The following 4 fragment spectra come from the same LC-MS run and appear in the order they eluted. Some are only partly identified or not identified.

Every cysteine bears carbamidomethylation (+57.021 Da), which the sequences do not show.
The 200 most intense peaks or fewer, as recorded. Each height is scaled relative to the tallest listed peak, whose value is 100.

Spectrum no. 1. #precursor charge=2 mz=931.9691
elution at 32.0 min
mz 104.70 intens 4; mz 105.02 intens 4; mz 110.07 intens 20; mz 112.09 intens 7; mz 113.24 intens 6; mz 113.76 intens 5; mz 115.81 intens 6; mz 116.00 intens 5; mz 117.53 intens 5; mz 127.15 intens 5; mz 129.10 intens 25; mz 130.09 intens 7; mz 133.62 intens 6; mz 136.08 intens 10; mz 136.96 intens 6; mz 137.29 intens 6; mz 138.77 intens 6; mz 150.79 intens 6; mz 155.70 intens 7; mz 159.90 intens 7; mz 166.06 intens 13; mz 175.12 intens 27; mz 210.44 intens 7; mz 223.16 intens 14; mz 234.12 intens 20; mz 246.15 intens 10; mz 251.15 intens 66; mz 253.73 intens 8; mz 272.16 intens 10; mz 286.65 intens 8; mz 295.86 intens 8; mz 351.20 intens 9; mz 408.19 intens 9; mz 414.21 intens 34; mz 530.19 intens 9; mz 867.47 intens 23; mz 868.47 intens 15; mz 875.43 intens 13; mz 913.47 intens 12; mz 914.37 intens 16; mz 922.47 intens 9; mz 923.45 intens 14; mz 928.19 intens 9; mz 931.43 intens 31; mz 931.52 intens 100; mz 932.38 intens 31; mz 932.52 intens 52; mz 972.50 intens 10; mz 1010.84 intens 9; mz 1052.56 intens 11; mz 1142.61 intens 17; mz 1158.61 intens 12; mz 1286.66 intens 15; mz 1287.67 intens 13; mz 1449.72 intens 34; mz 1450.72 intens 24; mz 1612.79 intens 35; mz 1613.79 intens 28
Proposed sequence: no confident match

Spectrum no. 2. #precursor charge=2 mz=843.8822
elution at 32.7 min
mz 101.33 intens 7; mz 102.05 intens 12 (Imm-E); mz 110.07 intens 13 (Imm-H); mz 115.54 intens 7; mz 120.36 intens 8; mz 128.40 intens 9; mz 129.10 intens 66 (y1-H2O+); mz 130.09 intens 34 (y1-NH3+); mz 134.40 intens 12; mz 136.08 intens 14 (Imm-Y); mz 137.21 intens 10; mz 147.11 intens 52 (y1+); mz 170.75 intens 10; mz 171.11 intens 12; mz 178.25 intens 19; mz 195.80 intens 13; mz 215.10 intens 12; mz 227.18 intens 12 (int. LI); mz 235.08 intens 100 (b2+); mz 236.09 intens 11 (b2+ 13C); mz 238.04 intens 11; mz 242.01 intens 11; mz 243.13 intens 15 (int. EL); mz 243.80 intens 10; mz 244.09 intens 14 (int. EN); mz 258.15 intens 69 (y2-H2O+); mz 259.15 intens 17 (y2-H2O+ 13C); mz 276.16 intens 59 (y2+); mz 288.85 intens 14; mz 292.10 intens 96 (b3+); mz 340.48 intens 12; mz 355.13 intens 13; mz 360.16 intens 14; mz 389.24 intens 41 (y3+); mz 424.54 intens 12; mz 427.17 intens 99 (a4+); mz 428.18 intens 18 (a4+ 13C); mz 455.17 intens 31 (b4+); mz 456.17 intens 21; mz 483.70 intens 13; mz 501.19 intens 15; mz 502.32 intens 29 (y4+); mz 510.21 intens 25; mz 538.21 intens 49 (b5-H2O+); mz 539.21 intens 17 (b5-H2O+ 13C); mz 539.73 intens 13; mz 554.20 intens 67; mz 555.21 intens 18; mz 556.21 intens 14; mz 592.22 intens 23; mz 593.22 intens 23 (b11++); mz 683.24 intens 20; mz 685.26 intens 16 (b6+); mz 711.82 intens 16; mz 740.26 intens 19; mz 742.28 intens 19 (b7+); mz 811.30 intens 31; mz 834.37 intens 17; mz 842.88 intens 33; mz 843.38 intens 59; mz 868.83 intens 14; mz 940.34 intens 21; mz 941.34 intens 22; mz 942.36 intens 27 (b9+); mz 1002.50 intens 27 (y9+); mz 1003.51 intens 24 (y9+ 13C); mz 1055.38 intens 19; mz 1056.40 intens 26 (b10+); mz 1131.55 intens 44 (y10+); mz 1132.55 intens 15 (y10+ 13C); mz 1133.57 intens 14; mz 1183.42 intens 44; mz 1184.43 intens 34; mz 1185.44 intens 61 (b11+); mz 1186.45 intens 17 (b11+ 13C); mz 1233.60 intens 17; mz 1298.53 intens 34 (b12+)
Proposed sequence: HN[Ammonia-loss]GYTEGAENELIEK (more likely than not, 75%)

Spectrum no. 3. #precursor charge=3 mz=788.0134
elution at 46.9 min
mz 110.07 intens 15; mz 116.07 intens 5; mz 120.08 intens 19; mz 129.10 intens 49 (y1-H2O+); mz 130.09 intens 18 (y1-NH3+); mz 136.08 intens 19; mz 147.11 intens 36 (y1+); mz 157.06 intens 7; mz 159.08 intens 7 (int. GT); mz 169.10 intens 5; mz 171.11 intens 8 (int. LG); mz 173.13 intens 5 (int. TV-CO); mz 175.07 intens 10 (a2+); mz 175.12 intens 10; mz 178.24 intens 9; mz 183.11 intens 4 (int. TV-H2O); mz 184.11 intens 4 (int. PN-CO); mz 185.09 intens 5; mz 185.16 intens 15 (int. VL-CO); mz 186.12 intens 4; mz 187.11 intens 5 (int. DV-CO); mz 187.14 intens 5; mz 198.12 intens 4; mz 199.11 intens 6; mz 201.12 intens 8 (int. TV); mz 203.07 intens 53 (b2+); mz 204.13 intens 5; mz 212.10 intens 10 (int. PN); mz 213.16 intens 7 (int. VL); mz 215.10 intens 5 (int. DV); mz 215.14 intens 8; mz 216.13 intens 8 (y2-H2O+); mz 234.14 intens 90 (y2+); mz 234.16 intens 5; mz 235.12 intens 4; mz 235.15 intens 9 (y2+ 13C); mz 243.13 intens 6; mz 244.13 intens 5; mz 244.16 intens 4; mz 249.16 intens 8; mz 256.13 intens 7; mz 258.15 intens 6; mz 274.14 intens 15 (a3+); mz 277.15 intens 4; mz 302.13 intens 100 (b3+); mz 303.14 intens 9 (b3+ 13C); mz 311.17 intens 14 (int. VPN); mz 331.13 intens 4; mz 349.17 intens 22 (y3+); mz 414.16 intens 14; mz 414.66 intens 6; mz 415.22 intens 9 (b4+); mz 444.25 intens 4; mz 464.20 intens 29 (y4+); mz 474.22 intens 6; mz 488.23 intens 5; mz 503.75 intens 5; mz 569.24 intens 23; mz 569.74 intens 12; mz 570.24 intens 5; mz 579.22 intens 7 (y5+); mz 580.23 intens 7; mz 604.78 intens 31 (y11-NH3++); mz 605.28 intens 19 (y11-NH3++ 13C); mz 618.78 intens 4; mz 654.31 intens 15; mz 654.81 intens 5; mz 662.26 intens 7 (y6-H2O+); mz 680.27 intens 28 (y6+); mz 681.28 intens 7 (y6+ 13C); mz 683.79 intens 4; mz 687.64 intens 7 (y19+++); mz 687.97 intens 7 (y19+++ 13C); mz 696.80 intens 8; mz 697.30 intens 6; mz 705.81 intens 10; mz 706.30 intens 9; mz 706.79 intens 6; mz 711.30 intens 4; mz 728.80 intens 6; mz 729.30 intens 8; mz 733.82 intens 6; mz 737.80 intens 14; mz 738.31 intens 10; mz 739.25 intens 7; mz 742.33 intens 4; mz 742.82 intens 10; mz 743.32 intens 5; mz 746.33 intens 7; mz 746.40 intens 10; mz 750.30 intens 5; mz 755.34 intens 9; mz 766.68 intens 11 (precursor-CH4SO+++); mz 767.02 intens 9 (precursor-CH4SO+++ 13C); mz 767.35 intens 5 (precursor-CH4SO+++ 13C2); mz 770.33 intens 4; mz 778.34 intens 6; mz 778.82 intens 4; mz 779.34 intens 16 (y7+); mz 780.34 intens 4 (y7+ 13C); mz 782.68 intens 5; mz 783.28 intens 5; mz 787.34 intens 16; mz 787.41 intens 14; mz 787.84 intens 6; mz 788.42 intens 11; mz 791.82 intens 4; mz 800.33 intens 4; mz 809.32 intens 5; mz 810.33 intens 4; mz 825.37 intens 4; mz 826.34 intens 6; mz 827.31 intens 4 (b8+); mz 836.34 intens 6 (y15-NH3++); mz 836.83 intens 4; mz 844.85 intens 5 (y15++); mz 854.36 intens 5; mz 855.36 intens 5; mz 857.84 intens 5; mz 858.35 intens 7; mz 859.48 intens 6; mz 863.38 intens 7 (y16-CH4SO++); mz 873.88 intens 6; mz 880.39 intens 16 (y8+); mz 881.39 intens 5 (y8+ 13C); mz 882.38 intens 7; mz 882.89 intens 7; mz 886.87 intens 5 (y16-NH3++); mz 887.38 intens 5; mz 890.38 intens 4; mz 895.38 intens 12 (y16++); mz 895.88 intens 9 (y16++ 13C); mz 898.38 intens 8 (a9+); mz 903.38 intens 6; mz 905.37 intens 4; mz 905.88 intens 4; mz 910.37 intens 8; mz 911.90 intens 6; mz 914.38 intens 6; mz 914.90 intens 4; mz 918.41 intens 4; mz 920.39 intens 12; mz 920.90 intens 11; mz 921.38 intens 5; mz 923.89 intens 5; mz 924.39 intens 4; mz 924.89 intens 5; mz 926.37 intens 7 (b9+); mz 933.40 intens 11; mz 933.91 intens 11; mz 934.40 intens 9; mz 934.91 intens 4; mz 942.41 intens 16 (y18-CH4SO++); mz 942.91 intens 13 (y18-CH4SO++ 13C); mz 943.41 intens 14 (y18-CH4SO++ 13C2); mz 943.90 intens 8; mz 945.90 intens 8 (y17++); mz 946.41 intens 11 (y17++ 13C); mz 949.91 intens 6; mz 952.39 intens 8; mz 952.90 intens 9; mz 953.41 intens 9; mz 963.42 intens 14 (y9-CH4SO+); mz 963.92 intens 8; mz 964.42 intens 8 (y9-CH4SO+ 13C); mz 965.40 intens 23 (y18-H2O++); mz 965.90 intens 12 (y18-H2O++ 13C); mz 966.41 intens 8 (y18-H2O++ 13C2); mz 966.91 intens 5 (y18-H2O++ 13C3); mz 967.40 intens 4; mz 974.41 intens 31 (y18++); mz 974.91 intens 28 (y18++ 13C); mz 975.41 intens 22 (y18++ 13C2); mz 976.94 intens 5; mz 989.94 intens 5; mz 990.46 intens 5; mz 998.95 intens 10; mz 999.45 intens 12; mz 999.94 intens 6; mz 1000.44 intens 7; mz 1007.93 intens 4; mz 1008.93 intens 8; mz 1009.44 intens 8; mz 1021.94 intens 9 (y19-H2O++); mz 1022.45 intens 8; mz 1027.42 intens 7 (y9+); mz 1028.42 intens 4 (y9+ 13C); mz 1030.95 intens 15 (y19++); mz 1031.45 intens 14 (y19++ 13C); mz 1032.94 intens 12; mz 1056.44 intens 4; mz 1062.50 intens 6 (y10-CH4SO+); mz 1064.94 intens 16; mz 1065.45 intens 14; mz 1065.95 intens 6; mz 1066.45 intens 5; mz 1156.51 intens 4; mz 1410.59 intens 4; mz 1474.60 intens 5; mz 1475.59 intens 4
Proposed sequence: SDVLGTTDVPNVVM[Oxidation]TVTDDDSK plus a calcium ion in place of two protons (+37.947 Da), site not determined (highly likely, 90%)

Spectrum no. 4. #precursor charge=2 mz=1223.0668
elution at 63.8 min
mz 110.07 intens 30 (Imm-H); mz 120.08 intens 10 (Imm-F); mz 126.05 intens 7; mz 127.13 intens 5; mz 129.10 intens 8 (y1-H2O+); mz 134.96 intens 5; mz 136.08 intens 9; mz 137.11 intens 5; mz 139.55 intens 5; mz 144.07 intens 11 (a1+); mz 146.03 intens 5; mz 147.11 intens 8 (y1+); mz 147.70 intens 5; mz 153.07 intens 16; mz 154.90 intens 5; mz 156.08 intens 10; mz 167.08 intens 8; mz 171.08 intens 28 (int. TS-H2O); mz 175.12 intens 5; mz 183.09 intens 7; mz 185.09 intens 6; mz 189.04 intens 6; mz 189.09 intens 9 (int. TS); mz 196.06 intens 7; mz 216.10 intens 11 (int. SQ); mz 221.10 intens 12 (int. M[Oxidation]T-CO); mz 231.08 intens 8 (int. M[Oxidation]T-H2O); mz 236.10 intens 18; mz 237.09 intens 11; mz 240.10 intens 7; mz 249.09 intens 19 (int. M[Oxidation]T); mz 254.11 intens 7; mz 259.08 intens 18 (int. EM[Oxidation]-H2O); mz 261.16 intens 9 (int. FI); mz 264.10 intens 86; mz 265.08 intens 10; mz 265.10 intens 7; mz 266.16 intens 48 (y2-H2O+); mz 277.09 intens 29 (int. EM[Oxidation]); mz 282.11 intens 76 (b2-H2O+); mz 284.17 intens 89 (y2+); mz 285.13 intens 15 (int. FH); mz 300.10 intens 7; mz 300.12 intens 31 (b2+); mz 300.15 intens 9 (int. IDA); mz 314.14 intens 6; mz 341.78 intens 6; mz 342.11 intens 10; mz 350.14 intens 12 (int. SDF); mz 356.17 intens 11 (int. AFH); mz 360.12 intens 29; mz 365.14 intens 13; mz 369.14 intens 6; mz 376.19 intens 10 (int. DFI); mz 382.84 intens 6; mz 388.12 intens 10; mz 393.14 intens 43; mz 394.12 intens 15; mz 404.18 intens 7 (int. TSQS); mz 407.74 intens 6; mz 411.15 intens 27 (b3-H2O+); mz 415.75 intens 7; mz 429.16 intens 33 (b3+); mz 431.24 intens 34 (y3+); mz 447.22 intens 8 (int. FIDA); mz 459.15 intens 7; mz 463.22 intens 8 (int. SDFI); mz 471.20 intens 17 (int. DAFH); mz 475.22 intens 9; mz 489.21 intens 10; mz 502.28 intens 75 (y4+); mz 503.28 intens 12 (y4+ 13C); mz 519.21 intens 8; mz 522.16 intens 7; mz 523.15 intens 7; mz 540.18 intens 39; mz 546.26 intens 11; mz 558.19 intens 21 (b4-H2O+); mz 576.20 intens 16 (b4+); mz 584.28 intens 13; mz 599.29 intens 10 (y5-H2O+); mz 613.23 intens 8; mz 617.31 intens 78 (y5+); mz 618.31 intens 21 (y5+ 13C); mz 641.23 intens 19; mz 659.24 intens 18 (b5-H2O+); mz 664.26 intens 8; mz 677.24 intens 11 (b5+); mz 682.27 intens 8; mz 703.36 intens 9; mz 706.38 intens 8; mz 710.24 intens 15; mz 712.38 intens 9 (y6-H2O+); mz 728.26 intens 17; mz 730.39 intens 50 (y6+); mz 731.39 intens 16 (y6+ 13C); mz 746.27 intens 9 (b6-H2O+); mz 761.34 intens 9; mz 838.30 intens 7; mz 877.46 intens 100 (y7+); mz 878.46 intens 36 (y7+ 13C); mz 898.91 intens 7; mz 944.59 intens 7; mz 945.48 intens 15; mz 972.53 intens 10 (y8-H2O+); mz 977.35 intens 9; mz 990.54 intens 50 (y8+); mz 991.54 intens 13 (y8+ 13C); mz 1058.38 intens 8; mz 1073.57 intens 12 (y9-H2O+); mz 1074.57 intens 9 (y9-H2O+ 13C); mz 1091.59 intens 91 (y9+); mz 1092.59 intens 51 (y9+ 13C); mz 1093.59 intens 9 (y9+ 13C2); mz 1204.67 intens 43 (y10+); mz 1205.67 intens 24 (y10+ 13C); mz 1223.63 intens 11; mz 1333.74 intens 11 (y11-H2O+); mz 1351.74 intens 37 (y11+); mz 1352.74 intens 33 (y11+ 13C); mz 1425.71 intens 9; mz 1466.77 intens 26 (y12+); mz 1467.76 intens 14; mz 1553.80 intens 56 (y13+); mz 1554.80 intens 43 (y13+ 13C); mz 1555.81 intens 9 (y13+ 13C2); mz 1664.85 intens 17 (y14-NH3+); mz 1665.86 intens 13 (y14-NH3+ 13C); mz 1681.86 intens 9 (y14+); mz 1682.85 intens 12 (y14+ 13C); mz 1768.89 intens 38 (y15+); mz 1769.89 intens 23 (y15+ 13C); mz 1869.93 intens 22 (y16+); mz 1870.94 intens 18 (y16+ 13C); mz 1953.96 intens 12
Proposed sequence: [Acetyl]-EQEM[Oxidation]TSQSDFITLFIDAFHK (about even, 45%)

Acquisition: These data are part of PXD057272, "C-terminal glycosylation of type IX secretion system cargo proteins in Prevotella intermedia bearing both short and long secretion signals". Taxon: Prevotella intermedia ATCC 25611 = DSM 20706. Recorded for this sample: strain: ATCC 25611; medium: brain-heart infusion and tryptic soy broth with hemin, vitamin K and cysteine; time: 24 h growth. Cleaved with trypsin. The measurements were made on Orbitrap Fusion Lumos.